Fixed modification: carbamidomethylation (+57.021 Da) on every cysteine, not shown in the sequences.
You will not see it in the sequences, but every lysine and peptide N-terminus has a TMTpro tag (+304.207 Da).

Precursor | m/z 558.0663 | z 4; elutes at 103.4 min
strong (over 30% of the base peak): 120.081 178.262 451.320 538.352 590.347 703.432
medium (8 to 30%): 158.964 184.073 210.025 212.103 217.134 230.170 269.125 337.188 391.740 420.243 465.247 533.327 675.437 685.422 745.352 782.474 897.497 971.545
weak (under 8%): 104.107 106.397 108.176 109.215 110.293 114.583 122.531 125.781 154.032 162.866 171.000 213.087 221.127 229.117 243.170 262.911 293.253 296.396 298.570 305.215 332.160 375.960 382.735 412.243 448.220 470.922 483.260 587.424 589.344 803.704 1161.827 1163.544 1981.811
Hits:
  DIGLPNGLTFDPFSK: 0.99
PTMs: only the fixed ones | Formula: C91[13C]14H163N19[15N]4O29 | Mass error: +1.0 ppm | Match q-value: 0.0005
What each peak is:
imm(F): 120.081
internal-PN: 212.103
internal-DP: 213.087
internal-PNG: 269.125
intact tag: 305.215
internal-PFS: 332.160
y4-18(2+): 382.735
y4(2+): 391.740
b1: 420.243
y1: 451.320
internal-PNGLT: 483.260
b2: 533.327
y2: 538.352
b3: 590.347
a4: 675.437
y3: 685.422
b4: 703.432
y4: 782.474
y5: 897.497
b7: 971.545

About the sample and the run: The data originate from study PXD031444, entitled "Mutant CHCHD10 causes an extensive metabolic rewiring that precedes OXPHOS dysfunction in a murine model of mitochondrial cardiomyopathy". The material is from Mus musculus. Proteins were cut into peptides with trypsin. Acquired on Orbitrap Fusion Lumos with HCD.